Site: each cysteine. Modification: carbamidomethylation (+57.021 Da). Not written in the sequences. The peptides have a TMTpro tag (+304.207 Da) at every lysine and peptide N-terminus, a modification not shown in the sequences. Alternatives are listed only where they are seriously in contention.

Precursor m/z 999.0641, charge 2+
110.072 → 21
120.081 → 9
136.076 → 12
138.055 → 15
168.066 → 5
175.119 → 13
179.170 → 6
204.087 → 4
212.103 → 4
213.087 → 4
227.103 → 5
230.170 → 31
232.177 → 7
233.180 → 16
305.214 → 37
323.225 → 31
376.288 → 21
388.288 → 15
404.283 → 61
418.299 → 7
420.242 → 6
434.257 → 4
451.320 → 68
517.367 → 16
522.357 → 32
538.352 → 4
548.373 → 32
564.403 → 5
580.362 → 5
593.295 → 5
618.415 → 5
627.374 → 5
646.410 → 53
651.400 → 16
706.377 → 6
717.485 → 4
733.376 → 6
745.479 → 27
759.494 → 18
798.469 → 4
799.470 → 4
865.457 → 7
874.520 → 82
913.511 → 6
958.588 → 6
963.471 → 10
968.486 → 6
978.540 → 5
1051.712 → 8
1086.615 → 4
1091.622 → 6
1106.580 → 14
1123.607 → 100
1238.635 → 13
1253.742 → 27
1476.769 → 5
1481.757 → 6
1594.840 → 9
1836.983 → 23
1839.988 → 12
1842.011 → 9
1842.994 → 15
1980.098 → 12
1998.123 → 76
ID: VLELDPNNFEAK 99%
PTMs: only the fixed ones
Molecular formula: C78[13C]14H147N17[15N]4O27
From protein: RNA polymerase II-associated protein 3 (RPAP3, A0A9F2WJL9)
Residues: 223-234
Species: Python bivittatus
Precursor neutral mass: 1996.114 Da
Residues whose order the peaks leave open: P6-N8
Fragment ions: 120.081 is imm. F | 212.103 is PN internal | 213.087 is DP internal | 305.214 is whole tag | 376.288 is a1 | 404.283 is b1 | 451.320 is y1 | 517.367 is b2 | 522.357 is y2 | 618.415 is a3 | 646.410 is b3 | 651.400 is y3 | 759.494 is b4 | 798.469 is y4 | 874.520 is b5 | 1106.580 is y7-17 | 1123.607 is y7 | 1238.635 is y8

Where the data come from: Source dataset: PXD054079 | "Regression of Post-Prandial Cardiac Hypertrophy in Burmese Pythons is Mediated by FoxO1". Organism: Python bivittatus. Digestion protease: trypsin. The spectra were recorded on Q Exactive HF-X. Fragments with a clear isotope pattern were recalculated as singly charged ions.